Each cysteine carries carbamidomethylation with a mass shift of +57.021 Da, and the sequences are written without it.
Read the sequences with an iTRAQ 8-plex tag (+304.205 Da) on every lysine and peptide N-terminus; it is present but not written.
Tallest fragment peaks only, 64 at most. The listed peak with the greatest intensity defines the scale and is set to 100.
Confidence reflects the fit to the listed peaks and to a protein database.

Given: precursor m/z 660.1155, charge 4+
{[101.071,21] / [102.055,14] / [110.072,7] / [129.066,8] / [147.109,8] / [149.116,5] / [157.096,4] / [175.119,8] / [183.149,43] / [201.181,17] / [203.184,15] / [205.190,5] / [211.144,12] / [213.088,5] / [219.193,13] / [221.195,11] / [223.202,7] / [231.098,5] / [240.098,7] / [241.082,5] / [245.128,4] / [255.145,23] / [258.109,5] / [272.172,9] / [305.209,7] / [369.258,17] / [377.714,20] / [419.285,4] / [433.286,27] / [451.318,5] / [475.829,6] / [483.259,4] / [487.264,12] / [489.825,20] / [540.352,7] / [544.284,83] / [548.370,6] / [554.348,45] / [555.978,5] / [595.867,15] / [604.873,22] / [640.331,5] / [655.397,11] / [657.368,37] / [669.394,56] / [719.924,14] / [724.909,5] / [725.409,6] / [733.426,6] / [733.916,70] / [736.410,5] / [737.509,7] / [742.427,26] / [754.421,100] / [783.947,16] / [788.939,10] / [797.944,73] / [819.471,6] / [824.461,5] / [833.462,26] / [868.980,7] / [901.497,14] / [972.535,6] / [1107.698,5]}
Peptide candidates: {"KQLETEEQAAFPLGGASPR": 0.99}
Formula: C102[13C]14H189N31[15N]2O36
Explained intensity: 80%
Bonds covered: 16 of 18
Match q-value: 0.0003
Order not fixed by the main ion series: G15-S17
Fragment ions: 175.119 y1; 272.172 y2; 487.264 y5; 544.284 y6; 657.368 y7; 754.421 y8; 377.714 y8++; 901.497 y9; 972.535 y10; 737.509 b1; 369.258 b1++; 433.286 b2++; 489.825 b3++; 1107.698 b4; 554.348 b4++; 604.873 b5++; 669.394 b6++; 733.916 b7++; 797.944 b8++; 833.462 b9++; 868.980 b10++; 255.145 y2-NH3; 640.331 y7-NH3; 736.410 y8-H2O; 595.867 b5-H2O++; 724.909 b7-H2O++; 725.409 b7-NH3++; 788.939 b8-H2O++; 824.461 b9-H2O++; 129.066 internal-GA; 183.149 internal-PL-CO; 211.144 internal-PL; 213.088 internal-ET-H2O; 231.098 internal-ET; 240.098 internal-EQ-H2O; 245.128 internal-FP; 258.109 internal-EQ; 101.071 immonium Q; 102.055 immonium E; 305.209 cleaved tag

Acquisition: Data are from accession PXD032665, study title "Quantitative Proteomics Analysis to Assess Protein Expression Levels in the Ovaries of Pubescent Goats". The material is from Capra hircus. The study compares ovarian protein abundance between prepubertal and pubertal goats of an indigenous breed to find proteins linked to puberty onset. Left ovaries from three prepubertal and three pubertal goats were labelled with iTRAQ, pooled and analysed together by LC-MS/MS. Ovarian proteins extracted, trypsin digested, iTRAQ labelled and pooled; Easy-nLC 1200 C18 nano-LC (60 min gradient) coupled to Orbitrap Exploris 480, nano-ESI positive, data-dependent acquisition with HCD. Sample conditions: strain: Anhui white goat; material: ovary; itraq mix: prepubertal and pubertal ovaries. Cleavage enzyme: trypsin.